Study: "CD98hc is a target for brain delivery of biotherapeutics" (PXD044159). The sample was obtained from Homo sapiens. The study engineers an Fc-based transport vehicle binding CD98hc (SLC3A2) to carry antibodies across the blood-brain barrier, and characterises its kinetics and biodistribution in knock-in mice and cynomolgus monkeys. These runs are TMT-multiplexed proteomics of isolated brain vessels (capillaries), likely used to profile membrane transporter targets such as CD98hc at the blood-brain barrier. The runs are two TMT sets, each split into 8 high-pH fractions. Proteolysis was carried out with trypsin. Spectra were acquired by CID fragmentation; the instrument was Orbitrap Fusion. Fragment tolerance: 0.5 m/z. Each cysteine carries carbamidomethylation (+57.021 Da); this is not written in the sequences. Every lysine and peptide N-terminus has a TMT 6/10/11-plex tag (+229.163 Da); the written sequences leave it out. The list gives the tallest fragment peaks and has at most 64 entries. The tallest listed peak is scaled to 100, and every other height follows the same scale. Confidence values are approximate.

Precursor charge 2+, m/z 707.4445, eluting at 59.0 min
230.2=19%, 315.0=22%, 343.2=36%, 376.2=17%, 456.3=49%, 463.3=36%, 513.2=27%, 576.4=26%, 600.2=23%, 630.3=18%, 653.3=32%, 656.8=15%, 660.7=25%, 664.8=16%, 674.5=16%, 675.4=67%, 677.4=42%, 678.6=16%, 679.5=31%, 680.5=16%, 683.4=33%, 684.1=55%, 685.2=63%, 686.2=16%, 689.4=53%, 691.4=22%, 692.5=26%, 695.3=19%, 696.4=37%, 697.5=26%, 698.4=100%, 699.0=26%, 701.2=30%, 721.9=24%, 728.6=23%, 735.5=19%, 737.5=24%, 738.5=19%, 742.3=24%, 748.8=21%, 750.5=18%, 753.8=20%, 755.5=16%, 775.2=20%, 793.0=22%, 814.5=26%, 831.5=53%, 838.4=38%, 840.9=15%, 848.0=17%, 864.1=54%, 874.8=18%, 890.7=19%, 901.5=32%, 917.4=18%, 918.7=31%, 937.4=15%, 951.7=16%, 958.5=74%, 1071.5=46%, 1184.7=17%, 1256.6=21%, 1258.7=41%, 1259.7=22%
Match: LIGSHTISK
Estimated probability: 99%
Could also be: none
Mods: only the fixed ones | Calculated monoisotopic mass: 1412.8757 Da | Taxon: Homo sapiens | Order not fixed by the main ion series: none
Peak labels: 343.2 = b1 | 376.2 = y1 | 456.3 = b2 | 463.3 = y2 | 513.2 = b3 | 576.4 = y3 | 600.2 = b4 | 677.4 = y4 | 678.6 = y4 isotope | 698.4 = prec-H2O++ | 737.5 = b5 | 814.5 = y5 | 838.4 = b6 | 901.5 = y6 | 958.5 = y7 | 1071.5 = y8